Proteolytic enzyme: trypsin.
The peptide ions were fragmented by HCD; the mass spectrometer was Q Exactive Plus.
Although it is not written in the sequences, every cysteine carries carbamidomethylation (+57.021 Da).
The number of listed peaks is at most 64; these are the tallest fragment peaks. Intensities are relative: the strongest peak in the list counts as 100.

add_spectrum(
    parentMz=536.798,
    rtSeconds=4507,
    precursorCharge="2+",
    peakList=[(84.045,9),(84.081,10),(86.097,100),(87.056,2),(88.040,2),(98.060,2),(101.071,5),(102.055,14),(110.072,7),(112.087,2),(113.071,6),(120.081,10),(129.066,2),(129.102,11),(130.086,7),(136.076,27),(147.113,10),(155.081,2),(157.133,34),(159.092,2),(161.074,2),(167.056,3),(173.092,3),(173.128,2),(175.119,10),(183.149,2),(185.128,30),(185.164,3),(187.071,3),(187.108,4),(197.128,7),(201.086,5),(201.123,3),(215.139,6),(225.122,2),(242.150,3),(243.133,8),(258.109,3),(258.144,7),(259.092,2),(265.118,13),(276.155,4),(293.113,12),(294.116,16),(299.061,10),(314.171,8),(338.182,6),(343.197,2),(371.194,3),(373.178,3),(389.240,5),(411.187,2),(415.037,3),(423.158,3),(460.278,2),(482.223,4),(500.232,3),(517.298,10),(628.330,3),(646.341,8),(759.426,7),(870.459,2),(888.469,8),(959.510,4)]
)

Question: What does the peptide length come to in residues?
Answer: 10 residues.

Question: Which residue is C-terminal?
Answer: Lysine, symbol K.

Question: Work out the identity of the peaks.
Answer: 147.113 -> y1, 276.155 -> y2, 389.240 -> y3, 460.278 -> y4, 517.298 -> y5, 646.341 -> y6, 759.426 -> y7, 888.469 -> y8, 959.510 -> y9, 185.128 -> b2, 314.171 -> b3, 129.102 -> y1-H2O, 130.086 -> y1-NH3, 258.144 -> y2-H2O, 628.330 -> y6-H2O, 870.459 -> y8-H2O, 157.133 -> a2, 101.071 -> int. GA-CO, 129.066 -> int. GA, 173.092 -> int. AE-CO, 187.071 -> int. EG, 201.086 -> int. AE, 215.139 -> int. EL-CO, 225.122 -> int. EL-H2O, 242.150 -> int. GAL, 243.133 -> int. EL, 258.109 -> int. EGA, 371.194 -> int. LEGA, 84.045 -> immonium E-H2O, 84.081 -> immonium K-NH3, 86.097 -> immonium L/I, 102.055 -> immonium E

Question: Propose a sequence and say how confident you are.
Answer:
1. LAELEGALQ[+0.9840]K (0.99)

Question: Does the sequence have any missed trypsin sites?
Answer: None present.

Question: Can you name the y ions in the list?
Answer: y1, y2, y3, y4, y5, y6, y7, y8 and y9.

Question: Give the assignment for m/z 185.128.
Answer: At m/z 185.128: b2, corresponding to the first 2 residues (LA), charge 1+.

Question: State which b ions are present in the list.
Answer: b2 and b3.